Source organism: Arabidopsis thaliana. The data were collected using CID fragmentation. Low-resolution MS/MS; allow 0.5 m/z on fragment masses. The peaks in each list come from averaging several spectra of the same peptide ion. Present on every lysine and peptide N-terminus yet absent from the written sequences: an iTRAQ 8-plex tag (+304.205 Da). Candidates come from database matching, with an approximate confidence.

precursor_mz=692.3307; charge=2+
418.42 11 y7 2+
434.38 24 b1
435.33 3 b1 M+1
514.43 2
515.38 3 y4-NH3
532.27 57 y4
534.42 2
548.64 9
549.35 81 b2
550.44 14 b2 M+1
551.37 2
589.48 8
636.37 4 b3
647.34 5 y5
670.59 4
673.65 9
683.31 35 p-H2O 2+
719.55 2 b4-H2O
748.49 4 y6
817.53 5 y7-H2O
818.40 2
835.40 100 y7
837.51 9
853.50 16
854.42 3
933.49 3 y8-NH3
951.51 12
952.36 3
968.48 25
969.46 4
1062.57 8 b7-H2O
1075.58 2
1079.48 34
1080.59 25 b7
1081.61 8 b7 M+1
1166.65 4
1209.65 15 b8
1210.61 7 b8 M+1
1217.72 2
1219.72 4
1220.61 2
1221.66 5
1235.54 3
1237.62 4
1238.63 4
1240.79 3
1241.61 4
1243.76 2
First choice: EDSTDDIER
Match probability: 99%
Could also be: none close
Modified residues: only the fixed ones
Matched intensity: 69%
Backbone bonds with an ion: 7 of 8
From protein: Ferredoxin-dependent glutamate synthase 1, chloroplastic/mitochondrial (GLU1, Q9ZNZ7)
Location: 243-251